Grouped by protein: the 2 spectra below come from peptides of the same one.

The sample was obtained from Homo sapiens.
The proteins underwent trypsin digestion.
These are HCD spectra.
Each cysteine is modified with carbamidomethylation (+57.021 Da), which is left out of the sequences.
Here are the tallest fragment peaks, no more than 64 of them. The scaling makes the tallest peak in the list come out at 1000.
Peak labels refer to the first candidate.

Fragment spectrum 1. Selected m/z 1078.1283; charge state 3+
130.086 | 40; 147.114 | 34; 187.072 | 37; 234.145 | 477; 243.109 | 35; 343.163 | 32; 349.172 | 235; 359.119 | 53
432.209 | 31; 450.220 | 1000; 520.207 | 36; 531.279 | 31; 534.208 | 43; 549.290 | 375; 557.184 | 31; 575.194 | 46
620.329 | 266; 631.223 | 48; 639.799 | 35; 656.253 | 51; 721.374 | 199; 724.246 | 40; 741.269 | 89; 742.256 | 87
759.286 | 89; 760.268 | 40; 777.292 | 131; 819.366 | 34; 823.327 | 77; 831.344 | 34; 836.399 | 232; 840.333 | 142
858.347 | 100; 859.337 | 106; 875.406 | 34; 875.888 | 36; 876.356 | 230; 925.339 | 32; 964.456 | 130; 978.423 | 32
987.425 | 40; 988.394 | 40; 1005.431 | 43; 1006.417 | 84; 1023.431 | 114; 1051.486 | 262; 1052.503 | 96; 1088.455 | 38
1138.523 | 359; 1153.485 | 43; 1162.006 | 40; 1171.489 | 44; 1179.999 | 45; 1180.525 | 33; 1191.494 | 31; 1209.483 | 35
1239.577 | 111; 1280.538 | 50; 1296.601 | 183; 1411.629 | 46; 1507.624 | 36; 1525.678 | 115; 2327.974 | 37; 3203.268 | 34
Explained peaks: 130.086 (y1-NH3) | 147.114 (y1) | 187.072 (internal GE) | 234.145 (y2) | 243.109 (internal NQ) | 343.163 (internal NEV) | 349.172 (y3) | 359.119 (internal EDN) | 432.209 (y4-H2O) | 450.220 (y4) | 531.279 (y5-H2O) | 534.208 (b5) | 549.290 (y5) | 620.329 (y6) | 631.223 (b6-NH3) | 639.799 (y13-H2O 2+) | 721.374 (y7) | 759.286 (b7-H2O) | 760.268 (b7-NH3) | 777.292 (b7) | 819.366 (y8-NH3) | 836.399 (y8) | 858.347 (b8-H2O) | 859.337 (b8-NH3) | 876.356 (b8) | 964.456 (y9) | 1005.431 (b9-H2O) | 1006.417 (b9-NH3) | 1023.431 (b9) | 1051.486 (y10) | 1138.523 (y11) | 1191.494 (b11-H2O) | 1209.483 (b11) | 1239.577 (y12) | 1280.538 (b12) | 1296.601 (y13)
Peptide candidates: {"TTSEDNEVFGEADANQNNGTSSQDTAVTDSK": "99%"}

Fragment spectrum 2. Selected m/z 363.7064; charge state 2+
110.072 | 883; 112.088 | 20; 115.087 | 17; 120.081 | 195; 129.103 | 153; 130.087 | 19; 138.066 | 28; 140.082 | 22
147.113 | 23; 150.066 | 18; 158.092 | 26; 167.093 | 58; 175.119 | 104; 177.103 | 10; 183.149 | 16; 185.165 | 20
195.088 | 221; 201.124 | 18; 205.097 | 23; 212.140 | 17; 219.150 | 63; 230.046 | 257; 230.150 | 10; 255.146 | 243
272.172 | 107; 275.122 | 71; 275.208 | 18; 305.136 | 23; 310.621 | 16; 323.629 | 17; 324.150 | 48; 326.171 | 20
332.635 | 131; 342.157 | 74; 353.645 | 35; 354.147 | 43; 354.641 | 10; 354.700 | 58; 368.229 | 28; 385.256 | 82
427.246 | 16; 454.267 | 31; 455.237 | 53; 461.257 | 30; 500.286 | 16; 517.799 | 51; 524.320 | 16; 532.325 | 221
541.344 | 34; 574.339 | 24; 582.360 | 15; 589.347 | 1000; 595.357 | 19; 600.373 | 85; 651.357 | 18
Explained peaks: 110.072 (imm. H) | 112.088 (imm. R-NH3) | 120.081 (imm. F) | 158.092 (y1-NH3) | 167.093 (a2) | 175.119 (y1) | 177.103 (internal GF-CO) | 195.088 (b2) | 205.097 (internal GF) | 255.146 (y2-NH3) | 272.172 (y2) | 324.150 (b3-H2O) | 342.157 (b3) | 354.700 (precursor-H2O 2+) | 368.229 (y3-NH3) | 385.256 (y3) | 427.246 (a4) | 455.237 (b4) | 532.325 (y4) | 589.347 (y5)
Peptide candidates: {"HGFLPR": "98%"}

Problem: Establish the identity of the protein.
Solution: Myelin basic protein (MBP, P02686).

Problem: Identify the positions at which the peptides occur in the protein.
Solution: TTSEDNEVFGEADANQNNGTSSQDTAVTDSK (38-68), HGFLPR (160-165).

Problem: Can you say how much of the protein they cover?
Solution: Together they cover 37 out of 304 residues (12%).